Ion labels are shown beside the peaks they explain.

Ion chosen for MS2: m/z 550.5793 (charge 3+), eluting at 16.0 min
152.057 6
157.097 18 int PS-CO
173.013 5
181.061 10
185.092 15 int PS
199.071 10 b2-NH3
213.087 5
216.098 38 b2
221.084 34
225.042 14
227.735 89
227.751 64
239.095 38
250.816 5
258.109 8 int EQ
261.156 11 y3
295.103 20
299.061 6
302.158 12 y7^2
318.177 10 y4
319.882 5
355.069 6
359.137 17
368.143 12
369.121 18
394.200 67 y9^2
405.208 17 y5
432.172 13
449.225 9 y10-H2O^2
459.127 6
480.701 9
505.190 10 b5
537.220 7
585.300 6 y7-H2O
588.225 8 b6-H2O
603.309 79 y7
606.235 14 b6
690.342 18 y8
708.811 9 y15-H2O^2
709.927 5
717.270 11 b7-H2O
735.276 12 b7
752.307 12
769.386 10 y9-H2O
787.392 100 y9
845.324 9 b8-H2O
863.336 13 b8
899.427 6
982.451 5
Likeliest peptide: SQSSDTEQPSPTSGGGK 99%
Monoisotopic mass: 1648.7176 Da; Share of listed intensity explained: 55%; Cleavages seen: 10 of 16; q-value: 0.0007; Order not fixed by the main ion series: S1-Q2, S3-D5, P11-T12, G15-K17

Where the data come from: Digestion: trypsin. These are HCD spectra.